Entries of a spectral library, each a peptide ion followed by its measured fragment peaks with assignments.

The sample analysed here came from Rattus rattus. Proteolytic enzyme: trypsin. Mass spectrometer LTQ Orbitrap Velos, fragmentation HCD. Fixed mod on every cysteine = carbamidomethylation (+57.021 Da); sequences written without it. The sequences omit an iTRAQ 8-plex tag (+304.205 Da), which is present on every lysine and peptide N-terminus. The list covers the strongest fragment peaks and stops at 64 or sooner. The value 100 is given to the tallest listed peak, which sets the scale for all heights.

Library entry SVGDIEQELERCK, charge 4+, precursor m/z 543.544
101.071   3 immonium Q; 102.055   11 immonium E; 129.066   4; 141.094   4; 143.100   5; 145.108   5;
147.109   4; 153.109   5; 159.112   3; 173.055   3 int. GD; 201.123   9; 201.184   21;
203.183   10; 205.190   3; 215.139   4 int. IE-CO; 219.194   13; 221.194   5; 237.153   2;
240.098   10 int. EQ-H2O; 240.133   2; 241.082   3; 243.134   5 int. IE; 258.108   4 int. EQ; 272.124   4 int. VGD;
305.209   5 whole tag; 362.230   2; 369.141   3; 374.231   32; 384.227   12 y3++; 392.241   35 b1+;
416.892   4; 439.742   2 y4-H2O++; 445.120   2; 445.306   2; 448.748   13 y4++; 451.315   5 y1+;
463.316   4 a2+; 473.298   5 b2-H2O+; 491.309   13 b2+; 505.290   21 y5++; 548.331   9 b3+; 560.804   4 y6-H2O++;
569.811   20 y6++; 611.346   8 y2+; 624.836   5 y7-H2O++; 625.329   15 y7-NH3++; 633.840   25 y7++; 645.348   3 b4-H2O+;
662.354   4; 663.358   100 b4+; 680.845   7; 689.357   9 y8-H2O++; 698.362   23 y8++; 705.370   2;
754.902   3 y9++; 776.442   13 b5+; 834.403   4; 840.927   3 y11++; 905.483   5 b6+; 945.445   4;
962.472   7; 1073.502   4; 1074.492   2; 1091.514   8
Confidence in the match: confident